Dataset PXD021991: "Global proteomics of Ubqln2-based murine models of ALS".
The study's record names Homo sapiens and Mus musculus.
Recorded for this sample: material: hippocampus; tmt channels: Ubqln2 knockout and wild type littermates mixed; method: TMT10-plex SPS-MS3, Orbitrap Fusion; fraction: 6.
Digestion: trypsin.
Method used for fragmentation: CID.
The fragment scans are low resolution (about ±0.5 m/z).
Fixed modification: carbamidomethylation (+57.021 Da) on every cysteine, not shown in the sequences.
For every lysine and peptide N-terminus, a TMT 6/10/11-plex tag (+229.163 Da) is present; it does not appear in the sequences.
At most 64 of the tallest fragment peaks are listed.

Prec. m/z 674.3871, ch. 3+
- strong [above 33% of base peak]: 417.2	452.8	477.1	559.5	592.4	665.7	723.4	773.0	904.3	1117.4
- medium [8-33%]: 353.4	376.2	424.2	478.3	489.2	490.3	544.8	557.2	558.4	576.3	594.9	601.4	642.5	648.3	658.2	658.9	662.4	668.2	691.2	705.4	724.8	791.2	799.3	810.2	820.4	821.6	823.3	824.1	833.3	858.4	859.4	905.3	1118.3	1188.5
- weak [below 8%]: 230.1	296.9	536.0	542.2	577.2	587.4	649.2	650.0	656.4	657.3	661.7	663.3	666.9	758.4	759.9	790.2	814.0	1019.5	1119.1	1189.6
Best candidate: GHPALQAPSLEDVTK [very strong]
Modified residues: only the fixed ones; Theoretical neutral mass: 2020.1359 Da; Bond coverage: 11 of 14; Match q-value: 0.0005; Protein's organism: Mus musculus; Neutral mass: 2020.139 Da
Fragment matches:
| m/z | ion |
|---|---|
| 296.9 | b4++ |
| 353.4 | b5++ |
| 376.2 | y1+ |
| 417.2 | b6++ |
| 424.2 | b2+ |
| 452.8 | b7++ |
| 477.1 | y2+ |
| 478.3 | y2+ iso1 |
| 544.8 | b9++ |
| 559.5 | y8++ |
| 576.3 | y3+ |
| 577.2 | y3+ iso1 |
| 592.4 | b4+ or b10-H2O++ |
| 594.9 | y9++ |
| 601.4 | b10++ |
| 658.9 | y10++ |
| 665.7 | b11++ |
| 668.2 | prec-H2O+++ |
| 691.2 | y4+ |
| 705.4 | b5+ |
| 723.4 | b12++ |
| 773.0 | b13++ |
| 799.3 | y13++ |
| 820.4 | y5+ |
| 821.6 | y5+ iso1 |
| 823.3 | b14++ |
| 833.3 | b6+ |
| 904.3 | b7+ |
| 905.3 | b7+ iso1 |
| 1117.4 | y8+ |
| 1118.3 | y8+ iso1 |
| 1188.5 | y9+ |
| 1189.6 | y9+ iso1 |